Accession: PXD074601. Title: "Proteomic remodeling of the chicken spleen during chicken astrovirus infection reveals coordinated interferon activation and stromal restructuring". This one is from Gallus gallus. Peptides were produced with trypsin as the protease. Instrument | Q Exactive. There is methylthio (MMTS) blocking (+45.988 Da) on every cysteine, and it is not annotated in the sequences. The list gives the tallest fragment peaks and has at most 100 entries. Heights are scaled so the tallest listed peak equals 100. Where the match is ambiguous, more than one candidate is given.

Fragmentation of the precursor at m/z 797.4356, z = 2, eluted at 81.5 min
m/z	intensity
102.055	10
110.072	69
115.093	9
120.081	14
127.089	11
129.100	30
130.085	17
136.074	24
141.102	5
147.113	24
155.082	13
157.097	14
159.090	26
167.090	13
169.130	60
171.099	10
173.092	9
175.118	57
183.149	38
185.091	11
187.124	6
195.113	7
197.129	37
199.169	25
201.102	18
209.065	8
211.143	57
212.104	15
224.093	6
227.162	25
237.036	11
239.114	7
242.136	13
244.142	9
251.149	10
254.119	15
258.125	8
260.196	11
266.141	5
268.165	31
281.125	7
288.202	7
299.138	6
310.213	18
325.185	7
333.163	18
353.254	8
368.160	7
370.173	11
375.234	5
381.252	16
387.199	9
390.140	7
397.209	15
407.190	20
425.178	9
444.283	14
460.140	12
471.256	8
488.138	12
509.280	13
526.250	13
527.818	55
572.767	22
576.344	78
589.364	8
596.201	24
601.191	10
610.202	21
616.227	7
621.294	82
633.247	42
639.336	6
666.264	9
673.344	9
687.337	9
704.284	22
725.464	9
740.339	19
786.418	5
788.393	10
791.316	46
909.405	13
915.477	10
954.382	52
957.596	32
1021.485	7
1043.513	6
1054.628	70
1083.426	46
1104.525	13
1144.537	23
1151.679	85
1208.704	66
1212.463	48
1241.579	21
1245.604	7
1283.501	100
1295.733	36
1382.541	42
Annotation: [(175.118, "y1 +R"), (288.202, "y2 +L"), (375.234, "y3 +S"), (589.364, "y5 +TL"), (1054.628, "y10"), (527.818, "y10++"), (1151.679, "y11 +P"), (576.344, "y11++"), (1208.704, "y12 +G"), (1295.733, "y13 +S"), (212.104, "b3 +GGP"), (299.138, "b4 +S"), (281.125, "b4-H2O"), (368.160, "b5-H2O"), (425.178, "b6-H2O")]
Peptide: GGPSSGPPPATVTLSLR - 99%
Calculated monoisotopic mass: 1592.8522 Da | Matched intensity: 23% | Backbone bonds with an ion: 9 of 16 | Protein: FERM domain containing kindlin 3 (FERMT3, A0A8V0X5F9) | Residues: 68-84 | Species: Gallus gallus | Precursor neutral mass: 1592.857 Da | Order taken from the database: G1-P3, P8-V12, T13-L14